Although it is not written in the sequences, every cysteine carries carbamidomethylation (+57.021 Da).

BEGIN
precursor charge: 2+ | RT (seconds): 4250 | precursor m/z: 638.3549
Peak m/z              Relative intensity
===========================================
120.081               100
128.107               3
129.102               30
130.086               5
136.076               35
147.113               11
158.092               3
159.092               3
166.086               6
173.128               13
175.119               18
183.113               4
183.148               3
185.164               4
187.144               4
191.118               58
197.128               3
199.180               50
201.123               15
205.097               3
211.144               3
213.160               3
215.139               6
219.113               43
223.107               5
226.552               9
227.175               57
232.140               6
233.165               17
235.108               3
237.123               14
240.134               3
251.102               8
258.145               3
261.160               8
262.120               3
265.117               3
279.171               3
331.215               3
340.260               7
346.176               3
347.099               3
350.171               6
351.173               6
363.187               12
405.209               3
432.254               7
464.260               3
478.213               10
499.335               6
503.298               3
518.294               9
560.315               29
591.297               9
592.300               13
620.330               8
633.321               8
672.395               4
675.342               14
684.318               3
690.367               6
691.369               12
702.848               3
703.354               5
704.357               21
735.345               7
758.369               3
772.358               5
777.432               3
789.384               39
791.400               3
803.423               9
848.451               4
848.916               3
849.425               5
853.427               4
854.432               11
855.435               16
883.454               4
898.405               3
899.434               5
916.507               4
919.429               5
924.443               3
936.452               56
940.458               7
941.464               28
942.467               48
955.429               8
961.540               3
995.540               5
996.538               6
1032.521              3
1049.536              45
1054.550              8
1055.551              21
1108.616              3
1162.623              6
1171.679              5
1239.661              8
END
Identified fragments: 120.08 (imm F), 158.09 (y1-NH3), 175.12 (y1), 199.18 (a2), 227.18 (b2), 232.14 (y2), 240.13 (TVG-H2O internal), 258.15 (TVG internal), 340.26 (b3), 432.25 (y4), 503.30 (y5), 560.32 (y6), 675.34 (y7), 772.36 (y8-NH3), 789.38 (y8), 919.43 (y9-NH3), 936.45 (y9), 1049.54 (y10), 1162.62 (y11)
Suggested sequence: ILLFNDGATVGR - near certain, 99%
Modified residues: none | Formula: C57H94N16O17 | Intensity explained: 39% | Backbone bonds with an ion: 10 of 11 | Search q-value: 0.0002 | Source protein: phosphoenolpyruvate carboxykinase (ATP) (Ferpe_1804, H9UEB4) | Species: Fervidobacterium pennivorans | Neutral mass: 1274.695 Da | Order not fixed by the main ion series: T9-V10
Probable second peptide in the scan: VTLEKTPPELVADITER/3 at m/z 637.69, with 201.12 (b2), 405.21 (y3), 518.29 (y4), 633.32 (y5), 672.40 (b6), 704.36 (y6), 803.42 (y7), 916.51 (y8), 995.54 (b9), 1239.66 (y11)

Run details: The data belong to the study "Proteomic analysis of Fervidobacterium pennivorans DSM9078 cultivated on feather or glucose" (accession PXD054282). The sample under study is from Fervidobacterium pennivorans DSM 9078. Sample details: strain: DSM 9078; genome: CP003260. Digest: trypsin. Recorded on Orbitrap Exploris 480.